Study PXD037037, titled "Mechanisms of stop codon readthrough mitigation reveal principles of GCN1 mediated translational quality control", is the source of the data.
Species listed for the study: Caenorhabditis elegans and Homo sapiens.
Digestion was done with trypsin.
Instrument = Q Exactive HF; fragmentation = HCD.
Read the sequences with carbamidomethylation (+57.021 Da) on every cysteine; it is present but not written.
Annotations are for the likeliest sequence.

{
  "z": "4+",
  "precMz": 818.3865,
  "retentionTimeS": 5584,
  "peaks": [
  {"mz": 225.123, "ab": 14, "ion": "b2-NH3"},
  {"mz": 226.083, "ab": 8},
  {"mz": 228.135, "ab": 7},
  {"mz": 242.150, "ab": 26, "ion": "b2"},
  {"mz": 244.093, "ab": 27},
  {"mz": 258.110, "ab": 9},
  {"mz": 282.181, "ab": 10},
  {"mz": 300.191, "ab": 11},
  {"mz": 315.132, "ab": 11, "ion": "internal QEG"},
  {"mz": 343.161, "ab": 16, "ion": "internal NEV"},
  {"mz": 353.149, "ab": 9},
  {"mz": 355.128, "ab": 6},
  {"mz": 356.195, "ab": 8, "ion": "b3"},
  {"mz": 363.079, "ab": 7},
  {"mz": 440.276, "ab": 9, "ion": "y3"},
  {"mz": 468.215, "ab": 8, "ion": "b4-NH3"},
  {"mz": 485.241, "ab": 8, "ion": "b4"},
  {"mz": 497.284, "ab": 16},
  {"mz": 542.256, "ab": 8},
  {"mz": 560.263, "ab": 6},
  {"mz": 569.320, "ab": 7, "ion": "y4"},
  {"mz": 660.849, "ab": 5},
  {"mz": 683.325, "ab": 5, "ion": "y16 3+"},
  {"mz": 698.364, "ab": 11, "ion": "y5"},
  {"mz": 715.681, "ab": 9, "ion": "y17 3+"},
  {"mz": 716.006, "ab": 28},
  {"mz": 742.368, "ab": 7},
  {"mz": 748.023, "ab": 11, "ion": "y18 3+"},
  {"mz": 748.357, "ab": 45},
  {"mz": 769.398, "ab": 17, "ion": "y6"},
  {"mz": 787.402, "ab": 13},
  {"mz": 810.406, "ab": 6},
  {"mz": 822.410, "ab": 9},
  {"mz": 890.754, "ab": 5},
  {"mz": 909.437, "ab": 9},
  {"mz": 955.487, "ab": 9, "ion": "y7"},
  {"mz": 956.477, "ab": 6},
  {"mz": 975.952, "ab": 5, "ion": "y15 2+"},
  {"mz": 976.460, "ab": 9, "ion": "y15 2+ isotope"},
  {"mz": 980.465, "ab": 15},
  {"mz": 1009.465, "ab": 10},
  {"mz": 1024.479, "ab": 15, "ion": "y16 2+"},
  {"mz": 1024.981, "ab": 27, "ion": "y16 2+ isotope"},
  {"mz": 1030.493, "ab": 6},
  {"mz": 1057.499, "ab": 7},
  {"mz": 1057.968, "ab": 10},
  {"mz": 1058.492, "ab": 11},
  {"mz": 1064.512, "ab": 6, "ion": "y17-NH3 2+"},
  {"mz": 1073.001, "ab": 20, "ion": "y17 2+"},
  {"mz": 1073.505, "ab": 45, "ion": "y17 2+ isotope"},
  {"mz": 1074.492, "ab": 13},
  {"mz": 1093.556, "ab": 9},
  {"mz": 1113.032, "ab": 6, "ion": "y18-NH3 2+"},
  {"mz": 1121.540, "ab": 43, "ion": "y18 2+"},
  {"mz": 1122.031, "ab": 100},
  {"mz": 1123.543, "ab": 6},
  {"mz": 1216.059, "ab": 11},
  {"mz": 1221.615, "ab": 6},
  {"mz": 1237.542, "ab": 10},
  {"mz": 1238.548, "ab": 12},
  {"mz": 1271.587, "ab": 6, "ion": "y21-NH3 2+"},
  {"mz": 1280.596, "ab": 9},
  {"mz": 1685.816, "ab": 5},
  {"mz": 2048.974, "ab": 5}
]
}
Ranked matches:
#1 LQNEVQEGMPPPHELTEEEQWAEEHRK	90%
PTMs: none
Elemental formula: C140H212N40O49S
Precursor error: +3.7 ppm
Share of listed intensity explained: 41%
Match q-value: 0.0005
Protein: E3 ubiquitin ligase rnf-121 (rnf-121, Q09251)
Protein's organism: Caenorhabditis elegans
Stretches of unproven order: L1-Q2, V5-M9, H13-Q20, H25-K27